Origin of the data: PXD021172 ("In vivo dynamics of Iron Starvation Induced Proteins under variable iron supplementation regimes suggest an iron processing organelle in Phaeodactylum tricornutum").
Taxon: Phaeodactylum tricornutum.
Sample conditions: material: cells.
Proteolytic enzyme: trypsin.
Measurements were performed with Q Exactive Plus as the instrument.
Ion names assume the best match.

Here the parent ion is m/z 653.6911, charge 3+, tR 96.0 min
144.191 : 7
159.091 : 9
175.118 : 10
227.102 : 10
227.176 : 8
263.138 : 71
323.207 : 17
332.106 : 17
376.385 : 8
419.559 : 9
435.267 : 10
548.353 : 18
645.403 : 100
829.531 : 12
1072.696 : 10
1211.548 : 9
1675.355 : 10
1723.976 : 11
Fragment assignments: {"175.118": "y1", "227.102": "internal-PE", "323.207": "y5 2+", "332.106": "b3", "435.267": "y3", "548.353": "y4", "645.403": "y5", "829.531": "y7"}
Candidate: TDDVVNFPEIAIPLLFR
ID confidence: 0.90
Chemical formula: C92H143N21O26
Error: +0.1 ppm
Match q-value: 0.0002
Precursor neutral mass: 1958.051 Da
Order not fixed by the main ion series: T1-D3, V4-I10, A11-I12, L15-F16